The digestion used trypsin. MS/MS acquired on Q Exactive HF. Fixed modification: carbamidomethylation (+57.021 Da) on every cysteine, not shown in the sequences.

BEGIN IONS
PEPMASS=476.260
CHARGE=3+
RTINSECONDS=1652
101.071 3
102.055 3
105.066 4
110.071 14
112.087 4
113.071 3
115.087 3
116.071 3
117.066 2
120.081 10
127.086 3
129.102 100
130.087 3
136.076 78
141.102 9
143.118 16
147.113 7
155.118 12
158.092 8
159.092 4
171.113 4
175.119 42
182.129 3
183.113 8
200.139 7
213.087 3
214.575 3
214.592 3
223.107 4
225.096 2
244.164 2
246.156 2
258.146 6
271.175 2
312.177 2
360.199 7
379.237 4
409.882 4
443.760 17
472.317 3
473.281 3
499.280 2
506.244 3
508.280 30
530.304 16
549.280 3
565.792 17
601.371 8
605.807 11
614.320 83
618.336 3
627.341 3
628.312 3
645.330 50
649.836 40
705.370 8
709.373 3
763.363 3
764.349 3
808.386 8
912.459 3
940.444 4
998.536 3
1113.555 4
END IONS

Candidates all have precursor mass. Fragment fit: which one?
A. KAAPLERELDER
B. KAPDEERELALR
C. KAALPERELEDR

B fits best. The matched b and y ions number 5 for A, 9 for B and 5 for C.

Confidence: near certain
Assigned peaks: E immonium at 102.055, R-NH3 immonium at 112.087, y1-NH3 at 158.092, y1 at 175.119, b2-H2O at 182.129, b2-NH3 at 183.113, b2 at 200.139, int PD at 213.087, y2-NH3 at 271.175, y6 2+ at 379.237, y10 3+ at 409.882, y7 2+ at 443.760, y8-H2O 2+ at 499.280, y8 2+ at 508.280, y9 2+ at 565.792, y5 at 601.371, y10-NH3 2+ at 605.807, y10 2+ at 614.320, y11 2+ at 649.836, b7-H2O at 808.386, y9-NH3 at 1113.555